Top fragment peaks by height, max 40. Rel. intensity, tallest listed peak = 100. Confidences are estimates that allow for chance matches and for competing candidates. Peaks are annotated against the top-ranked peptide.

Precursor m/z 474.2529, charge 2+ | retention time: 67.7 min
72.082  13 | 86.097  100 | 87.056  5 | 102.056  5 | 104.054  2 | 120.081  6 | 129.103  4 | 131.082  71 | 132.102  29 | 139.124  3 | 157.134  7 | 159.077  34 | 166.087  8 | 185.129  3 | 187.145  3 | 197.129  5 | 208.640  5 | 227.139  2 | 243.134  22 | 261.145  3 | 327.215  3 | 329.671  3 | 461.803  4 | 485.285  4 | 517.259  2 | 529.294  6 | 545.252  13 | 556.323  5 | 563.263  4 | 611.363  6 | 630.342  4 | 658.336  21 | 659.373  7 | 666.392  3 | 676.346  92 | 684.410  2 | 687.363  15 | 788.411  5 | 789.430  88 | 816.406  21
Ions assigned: 132.102 y1 +L; 261.145 y2 +E; 676.346 y6; 789.430 y7 +I; 159.077 b2 +SA; 485.285 b5 +IGR; 556.323 b6 +A; 687.363 b7 +M; 816.406 b8 +E; 243.134 y2-H2O; 658.336 y6-H2O; 329.671 y6-H2O++; 131.082 a2; 788.411 a8; 157.134 int(AI-CO); 185.129 int(AI); 327.215 int(IGR); 86.097 imm. L/I; 102.056 imm. E; 104.054 imm. M
Top candidate: SAIGRAMEL
Assignment confidence: high
PTMs: none | Chemical formula: C39H70N12O13S | Monoisotopic mass: 946.4906 Da | Bond coverage: 6 of 8 | Protein: Rho guanine nucleotide exchange factor 12 (ARHGEF12, Q9NZN5) | Protein's organism: Homo sapiens

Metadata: Derived from Homo sapiens. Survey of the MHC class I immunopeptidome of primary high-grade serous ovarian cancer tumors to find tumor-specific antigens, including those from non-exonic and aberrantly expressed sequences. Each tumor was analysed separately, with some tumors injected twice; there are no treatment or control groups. Recorded for this sample: material: ovarian tumor tissue; clinical group: high-grade serous ovarian carcinoma; extract: MHC class I immunoprecipitated peptides (W6/32). Enzyme field: none; sample not digested. Run on Q Exactive HF.